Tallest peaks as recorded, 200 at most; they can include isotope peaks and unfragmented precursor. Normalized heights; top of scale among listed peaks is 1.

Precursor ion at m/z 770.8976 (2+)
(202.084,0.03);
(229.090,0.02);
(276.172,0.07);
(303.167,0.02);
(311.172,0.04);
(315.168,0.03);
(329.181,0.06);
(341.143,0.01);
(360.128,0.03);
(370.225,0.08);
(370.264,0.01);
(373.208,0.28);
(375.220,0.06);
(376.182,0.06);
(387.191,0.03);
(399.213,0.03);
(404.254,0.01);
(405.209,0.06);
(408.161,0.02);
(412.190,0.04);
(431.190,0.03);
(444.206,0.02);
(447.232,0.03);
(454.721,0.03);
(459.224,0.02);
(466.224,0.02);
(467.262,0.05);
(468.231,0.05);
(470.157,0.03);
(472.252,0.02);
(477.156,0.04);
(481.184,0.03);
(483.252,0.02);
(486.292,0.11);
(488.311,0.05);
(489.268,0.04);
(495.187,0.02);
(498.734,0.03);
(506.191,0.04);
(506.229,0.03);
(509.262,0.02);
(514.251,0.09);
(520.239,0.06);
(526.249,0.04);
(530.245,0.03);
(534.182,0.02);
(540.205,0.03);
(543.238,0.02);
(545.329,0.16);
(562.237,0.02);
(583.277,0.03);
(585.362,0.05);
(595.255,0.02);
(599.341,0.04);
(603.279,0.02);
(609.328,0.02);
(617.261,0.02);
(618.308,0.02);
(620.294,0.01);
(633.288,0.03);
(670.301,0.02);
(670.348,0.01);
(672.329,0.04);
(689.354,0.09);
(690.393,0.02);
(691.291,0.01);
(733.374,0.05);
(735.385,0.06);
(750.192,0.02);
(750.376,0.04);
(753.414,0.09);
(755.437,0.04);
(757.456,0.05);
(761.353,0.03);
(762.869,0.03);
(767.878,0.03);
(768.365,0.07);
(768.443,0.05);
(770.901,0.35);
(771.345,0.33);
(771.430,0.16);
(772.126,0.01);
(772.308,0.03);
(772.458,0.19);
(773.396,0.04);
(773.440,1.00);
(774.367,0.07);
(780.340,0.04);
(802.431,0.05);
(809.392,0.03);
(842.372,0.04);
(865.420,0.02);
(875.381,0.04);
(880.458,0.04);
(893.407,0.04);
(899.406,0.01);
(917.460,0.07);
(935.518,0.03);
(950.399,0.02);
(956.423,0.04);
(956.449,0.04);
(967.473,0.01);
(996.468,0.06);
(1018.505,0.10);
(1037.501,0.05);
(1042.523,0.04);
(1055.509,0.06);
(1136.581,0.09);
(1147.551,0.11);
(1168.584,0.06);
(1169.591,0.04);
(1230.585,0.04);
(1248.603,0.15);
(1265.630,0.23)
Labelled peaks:
770.901: prec++
373.208: y3
1265.630: b11
1248.603: b11-NH3
486.292: y4
1136.581: y10
276.172: b2
520.239: b4
405.209: b3
1055.509: b9
1168.584: b10
1037.501: b9-H2O
585.362: y5
1169.591: b10 isotope
956.449: b8
Likeliest peptide: FKEDSYSVVLPEK [very strong]
Modified residues: none
Monoisotopic mass: 1539.7821 Da
Share of listed intensity explained: 24%
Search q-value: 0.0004

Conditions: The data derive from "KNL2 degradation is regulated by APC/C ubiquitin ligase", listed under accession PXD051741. The specimen is from Arabidopsis thaliana. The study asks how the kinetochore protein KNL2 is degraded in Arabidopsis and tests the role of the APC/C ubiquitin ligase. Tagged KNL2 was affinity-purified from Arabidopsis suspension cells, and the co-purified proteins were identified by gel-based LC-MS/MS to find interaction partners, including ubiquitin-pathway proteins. Sample details: extract: IgG bead affinity purification, in-gel tryptic digest. Enzyme used for proteolysis: trypsin. Mass spectrometer used: maXis.